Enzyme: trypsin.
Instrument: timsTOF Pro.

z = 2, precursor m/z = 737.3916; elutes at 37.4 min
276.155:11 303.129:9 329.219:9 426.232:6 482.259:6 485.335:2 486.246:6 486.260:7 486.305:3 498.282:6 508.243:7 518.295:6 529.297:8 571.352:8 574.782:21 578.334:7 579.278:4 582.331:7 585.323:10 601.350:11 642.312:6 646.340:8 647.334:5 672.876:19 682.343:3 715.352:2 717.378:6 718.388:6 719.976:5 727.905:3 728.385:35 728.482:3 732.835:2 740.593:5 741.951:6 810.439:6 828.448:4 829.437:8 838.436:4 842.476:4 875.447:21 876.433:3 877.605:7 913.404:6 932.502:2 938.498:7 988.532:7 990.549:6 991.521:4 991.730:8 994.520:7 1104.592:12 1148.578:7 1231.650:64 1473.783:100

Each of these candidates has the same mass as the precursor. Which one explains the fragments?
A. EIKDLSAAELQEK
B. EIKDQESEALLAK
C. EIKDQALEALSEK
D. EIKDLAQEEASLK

Candidate A.

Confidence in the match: confident
Peak assignments:
mz,ion
276.155,y2
486.260,b4
646.340,y5
672.876,y12²⁺
717.378,y6
728.385,p-H2O²⁺
810.439,b8-H2O
828.448,b8
875.447,y8
988.532,y9
1231.650,y11
1473.783,p